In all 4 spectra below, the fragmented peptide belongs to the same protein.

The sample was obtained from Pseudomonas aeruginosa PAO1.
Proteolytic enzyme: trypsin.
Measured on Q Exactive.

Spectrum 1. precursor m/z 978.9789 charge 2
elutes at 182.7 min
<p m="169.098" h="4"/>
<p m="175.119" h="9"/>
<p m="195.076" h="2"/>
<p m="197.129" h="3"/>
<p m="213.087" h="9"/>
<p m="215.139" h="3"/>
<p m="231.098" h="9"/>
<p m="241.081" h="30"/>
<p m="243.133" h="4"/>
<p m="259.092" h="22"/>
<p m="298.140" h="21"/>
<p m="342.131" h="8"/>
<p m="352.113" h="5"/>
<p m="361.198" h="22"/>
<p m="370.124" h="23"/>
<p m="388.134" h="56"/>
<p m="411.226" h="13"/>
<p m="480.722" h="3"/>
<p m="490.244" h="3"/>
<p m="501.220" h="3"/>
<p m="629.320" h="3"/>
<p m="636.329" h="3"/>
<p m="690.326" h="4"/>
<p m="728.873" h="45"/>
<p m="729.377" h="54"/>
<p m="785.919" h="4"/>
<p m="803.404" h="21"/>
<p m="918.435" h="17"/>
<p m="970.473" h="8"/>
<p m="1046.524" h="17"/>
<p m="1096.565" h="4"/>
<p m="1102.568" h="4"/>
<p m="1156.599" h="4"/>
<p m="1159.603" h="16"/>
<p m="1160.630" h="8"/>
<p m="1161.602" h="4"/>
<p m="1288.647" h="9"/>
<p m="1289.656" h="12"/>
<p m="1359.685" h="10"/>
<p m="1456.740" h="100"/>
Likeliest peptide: EEEIPAELKDLAEEWR (high)
Ions assigned: [(169.098, "internal PA"), (175.119, "y1"), (215.139, "internal EI-CO"), (231.098, "a2"), (241.081, "b2-H2O"), (243.133, "internal EI"), (259.092, "b2"), (298.140, "internal PAE"), (361.198, "y2"), (370.124, "b3-H2O"), (388.134, "b3"), (411.226, "internal EIPA"), (490.244, "y3"), (501.220, "b4"), (690.326, "y5"), (728.873, "y12++"), (729.377, "y12++ isotope"), (803.404, "y6"), (918.435, "y7"), (970.473, "p-NH3++"), (1046.524, "y8"), (1159.603, "y9"), (1288.647, "y10"), (1289.656, "y10 isotope"), (1359.685, "y11"), (1456.740, "y12")]

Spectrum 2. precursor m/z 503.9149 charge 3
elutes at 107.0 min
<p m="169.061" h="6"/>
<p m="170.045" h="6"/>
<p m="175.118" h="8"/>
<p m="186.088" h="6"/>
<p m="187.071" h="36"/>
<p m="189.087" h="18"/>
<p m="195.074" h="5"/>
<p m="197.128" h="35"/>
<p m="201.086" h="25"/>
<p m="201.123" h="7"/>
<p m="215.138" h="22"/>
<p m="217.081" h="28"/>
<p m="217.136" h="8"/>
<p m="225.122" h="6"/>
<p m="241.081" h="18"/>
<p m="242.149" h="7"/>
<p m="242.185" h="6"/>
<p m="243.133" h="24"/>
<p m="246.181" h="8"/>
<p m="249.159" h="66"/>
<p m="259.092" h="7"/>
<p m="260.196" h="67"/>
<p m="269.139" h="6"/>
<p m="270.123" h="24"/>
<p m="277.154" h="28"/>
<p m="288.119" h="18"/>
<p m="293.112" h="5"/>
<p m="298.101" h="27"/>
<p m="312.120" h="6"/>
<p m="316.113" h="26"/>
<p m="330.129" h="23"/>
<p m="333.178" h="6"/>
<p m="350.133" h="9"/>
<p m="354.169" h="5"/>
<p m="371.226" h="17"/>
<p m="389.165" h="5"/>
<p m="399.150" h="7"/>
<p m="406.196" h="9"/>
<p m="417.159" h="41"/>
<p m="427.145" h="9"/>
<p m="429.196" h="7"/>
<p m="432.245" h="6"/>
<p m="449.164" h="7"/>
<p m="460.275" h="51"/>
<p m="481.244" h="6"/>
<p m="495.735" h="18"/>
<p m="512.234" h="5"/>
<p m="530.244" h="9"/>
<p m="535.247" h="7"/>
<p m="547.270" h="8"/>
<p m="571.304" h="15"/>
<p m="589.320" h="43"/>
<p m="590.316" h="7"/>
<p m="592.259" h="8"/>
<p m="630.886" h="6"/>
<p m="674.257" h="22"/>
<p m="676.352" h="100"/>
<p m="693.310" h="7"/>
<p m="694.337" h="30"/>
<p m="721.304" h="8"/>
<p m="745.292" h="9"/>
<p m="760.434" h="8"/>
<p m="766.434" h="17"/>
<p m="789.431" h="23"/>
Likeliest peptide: YLEEGELSEAEIK (high)
Ions assigned: [(242.185, "y2-H2O"), (249.159, "a2"), (260.196, "y2"), (277.154, "b2"), (288.119, "internal SEA"), (298.101, "internal EEG-H2O"), (312.120, "internal EAE-H2O"), (316.113, "internal EEG"), (330.129, "internal EAE"), (371.226, "y3-H2O"), (406.196, "b3"), (417.159, "internal SEAE"), (429.196, "internal LEEG"), (460.275, "y4"), (535.247, "b4"), (571.304, "y5-H2O"), (589.320, "y5"), (592.259, "b5"), (676.352, "y6"), (693.310, "a6"), (721.304, "b6"), (789.431, "y7")]

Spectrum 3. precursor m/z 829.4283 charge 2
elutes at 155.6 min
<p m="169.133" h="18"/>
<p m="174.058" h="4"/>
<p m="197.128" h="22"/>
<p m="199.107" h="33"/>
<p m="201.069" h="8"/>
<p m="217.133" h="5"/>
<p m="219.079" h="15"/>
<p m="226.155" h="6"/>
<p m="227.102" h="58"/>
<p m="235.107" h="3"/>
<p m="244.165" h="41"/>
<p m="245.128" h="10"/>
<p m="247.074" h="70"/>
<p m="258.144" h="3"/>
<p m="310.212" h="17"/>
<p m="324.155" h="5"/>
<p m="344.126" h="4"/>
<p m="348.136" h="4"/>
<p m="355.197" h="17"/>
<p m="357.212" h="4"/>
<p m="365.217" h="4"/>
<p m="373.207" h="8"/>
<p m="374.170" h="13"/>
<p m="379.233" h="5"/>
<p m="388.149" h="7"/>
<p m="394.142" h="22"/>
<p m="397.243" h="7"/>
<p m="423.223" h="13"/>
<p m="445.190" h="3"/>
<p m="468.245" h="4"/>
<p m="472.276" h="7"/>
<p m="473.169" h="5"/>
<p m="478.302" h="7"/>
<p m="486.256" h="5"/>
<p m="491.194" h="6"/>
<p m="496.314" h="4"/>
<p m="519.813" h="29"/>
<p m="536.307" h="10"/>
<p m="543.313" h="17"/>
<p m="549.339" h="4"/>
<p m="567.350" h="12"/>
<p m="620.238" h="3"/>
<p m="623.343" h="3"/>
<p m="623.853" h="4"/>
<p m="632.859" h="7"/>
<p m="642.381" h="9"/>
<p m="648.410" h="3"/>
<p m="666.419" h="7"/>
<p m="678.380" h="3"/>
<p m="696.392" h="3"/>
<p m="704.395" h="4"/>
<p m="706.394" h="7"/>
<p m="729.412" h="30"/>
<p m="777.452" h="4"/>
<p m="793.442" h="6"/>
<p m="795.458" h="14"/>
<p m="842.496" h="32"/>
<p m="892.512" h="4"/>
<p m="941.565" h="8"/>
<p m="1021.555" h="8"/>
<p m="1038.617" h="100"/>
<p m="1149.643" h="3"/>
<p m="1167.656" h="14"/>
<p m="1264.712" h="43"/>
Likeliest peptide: MDFPEPVISVAVEPK (high)
Ions assigned: [(169.133, "internal PV-CO"), (197.128, "internal PV"), (199.107, "internal PE-CO"), (217.133, "internal FP-CO"), (219.079, "a2"), (226.155, "y2-H2O"), (227.102, "internal PE"), (244.165, "y2"), (245.128, "internal FP"), (247.074, "b2"), (258.144, "internal SVA"), (310.212, "internal PVI"), (324.155, "internal PEP"), (355.197, "y3-H2O"), (357.212, "internal SVAV"), (373.207, "y3"), (374.170, "internal FPE"), (394.142, "b3"), (397.243, "internal PVIS"), (423.223, "internal PEPV"), (472.276, "y4"), (491.194, "b4"), (496.314, "internal PVISV"), (519.813, "y10++"), (536.307, "internal PEPVI"), (543.313, "y5"), (567.350, "internal PVISVA"), (620.238, "b5"), (623.343, "internal PEPVIS"), (623.853, "y12-H2O++"), (632.859, "y12++"), (642.381, "y6"), (706.394, "y13++"), (729.412, "y7"), (842.496, "y8"), (941.565, "y9"), (1038.617, "y10"), (1149.643, "y11-H2O"), (1167.656, "y11"), (1264.712, "y12")]

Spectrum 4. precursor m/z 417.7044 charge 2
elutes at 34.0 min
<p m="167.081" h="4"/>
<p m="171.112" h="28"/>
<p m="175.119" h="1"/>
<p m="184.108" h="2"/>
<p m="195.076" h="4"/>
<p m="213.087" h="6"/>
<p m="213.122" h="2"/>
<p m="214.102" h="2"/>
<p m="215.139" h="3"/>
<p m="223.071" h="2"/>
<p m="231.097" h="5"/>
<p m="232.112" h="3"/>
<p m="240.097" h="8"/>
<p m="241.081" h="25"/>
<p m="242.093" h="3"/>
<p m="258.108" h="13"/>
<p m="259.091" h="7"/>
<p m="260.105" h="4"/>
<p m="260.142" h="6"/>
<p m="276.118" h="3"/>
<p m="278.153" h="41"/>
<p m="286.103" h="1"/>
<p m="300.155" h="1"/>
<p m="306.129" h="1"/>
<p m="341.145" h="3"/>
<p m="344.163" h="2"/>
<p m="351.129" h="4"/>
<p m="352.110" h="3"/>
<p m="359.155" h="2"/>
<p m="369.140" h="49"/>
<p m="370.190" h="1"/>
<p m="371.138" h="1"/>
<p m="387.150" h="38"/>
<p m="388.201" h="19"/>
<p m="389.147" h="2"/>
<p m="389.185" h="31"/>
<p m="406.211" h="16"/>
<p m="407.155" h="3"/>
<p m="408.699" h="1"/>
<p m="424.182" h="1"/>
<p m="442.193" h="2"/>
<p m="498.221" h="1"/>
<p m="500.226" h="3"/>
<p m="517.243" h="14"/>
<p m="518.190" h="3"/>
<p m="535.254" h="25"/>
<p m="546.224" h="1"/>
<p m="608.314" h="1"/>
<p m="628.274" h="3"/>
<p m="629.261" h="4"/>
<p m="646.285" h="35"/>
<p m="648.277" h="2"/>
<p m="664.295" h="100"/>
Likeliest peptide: GIEEQMK (high)
Ions assigned: [(171.112, "b2"), (231.097, "internal EE-CO"), (232.112, "internal QM-CO"), (240.097, "internal EQ-H2O"), (241.081, "internal EE-H2O"), (258.108, "internal EQ"), (259.091, "internal EE"), (260.105, "internal QM"), (260.142, "y2-H2O"), (278.153, "y2"), (300.155, "b3"), (369.140, "internal EEQ-H2O"), (371.138, "internal EQM-H2O"), (387.150, "internal EEQ"), (388.201, "y3-H2O"), (389.147, "internal EQM"), (389.185, "y3-NH3"), (406.211, "y3"), (408.699, "p-H2O++"), (517.243, "y4-H2O"), (518.190, "internal EEQM"), (535.254, "y4"), (646.285, "y5-H2O"), (664.295, "y5")]

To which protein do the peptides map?
Elongation factor G 1 (fusA, Q9HWD2).

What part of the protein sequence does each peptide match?
EEEIPAELKDLAEEWR (204-219), YLEEGELSEAEIK (237-249), MDFPEPVISVAVEPK (409-423), GIEEQMK (559-565).

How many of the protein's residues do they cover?
Together they cover 51 out of 706 residues (7%).